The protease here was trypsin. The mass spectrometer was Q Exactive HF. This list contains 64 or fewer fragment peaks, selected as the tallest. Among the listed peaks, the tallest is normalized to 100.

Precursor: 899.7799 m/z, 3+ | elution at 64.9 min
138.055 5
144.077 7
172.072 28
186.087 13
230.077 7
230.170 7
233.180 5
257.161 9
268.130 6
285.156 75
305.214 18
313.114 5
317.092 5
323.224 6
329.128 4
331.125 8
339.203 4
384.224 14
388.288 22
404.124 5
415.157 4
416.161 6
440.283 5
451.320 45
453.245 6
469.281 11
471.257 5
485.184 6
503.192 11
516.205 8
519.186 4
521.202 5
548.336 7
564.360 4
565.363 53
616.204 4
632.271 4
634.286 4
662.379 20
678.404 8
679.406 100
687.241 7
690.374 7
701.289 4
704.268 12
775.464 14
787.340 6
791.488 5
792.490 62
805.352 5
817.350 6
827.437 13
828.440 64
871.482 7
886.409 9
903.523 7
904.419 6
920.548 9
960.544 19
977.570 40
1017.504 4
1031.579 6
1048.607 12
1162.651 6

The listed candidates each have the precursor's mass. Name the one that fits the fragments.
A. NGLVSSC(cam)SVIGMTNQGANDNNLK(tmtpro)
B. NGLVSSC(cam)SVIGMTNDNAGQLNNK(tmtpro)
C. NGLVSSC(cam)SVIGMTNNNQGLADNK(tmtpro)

NGLVSSC(cam)SVIGMTNDNAGQLNNK(tmtpro), listed as B.

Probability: 99%
Matched peaks:
- a2, 144.08
- b2, 172.07
- int(NA), 186.09
- int(ND), 230.08
- a3, 257.16
- b3-NH3, 268.13
- b3, 285.16
- tag ion, 305.21
- int(TND-H2O), 313.11
- int(TND), 331.13
- b4, 384.22
- int(NDNA), 415.16
- y1, 451.32
- b5-H2O, 453.25
- b5, 471.26
- y2-NH3, 548.34
- y2, 565.36
- y3-NH3, 662.38
- y3, 679.41
- b7-NH3, 701.29
- y4-NH3, 775.46
- b8-H2O, 787.34
- y4, 792.49
- b8, 805.35
- b9-H2O, 886.41
- y5-NH3, 903.52
- b9, 904.42
- y5, 920.55
- y6-NH3, 960.54
- y6, 977.57
- b10, 1017.50
- y7-NH3, 1031.58
- y7, 1048.61
- y8, 1162.65